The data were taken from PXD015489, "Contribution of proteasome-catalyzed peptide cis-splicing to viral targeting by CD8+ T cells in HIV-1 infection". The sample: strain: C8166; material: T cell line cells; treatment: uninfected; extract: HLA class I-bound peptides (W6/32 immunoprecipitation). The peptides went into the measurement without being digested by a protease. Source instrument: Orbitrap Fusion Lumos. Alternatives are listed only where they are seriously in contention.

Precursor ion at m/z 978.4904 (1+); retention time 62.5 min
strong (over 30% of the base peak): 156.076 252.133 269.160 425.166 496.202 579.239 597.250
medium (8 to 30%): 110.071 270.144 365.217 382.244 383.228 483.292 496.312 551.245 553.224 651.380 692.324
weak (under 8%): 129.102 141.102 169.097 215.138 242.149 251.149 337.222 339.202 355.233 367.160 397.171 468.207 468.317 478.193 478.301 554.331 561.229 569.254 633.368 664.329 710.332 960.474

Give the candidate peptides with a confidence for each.
(pyro)-QTDPATLLH
Confidence: 0.99

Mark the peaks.
b6-H2O at 579.24 | y1 at 156.08 | int. PAT-H2O at 252.13 | b4 at 425.17 | b6 at 597.25 | b5 at 496.20 | y2 at 269.16 | b7-H2O at 692.32 | y6 at 651.38 | int. PAT at 270.14 | int. PATL at 383.23 | immonium H at 110.07 | y3 at 382.24 | y4 at 483.29 | int. PATLL at 496.31 | y2-H2O at 251.15 | a5 at 468.21 | y6-H2O at 633.37 | a6 at 569.25 | b7 at 710.33 | a4 at 397.17 | int. PA at 169.10 | b5-H2O at 478.19 | int. TL at 215.14 | precursor-H2O at 960.47 | y5 at 554.33 | int. PA-CO at 141.10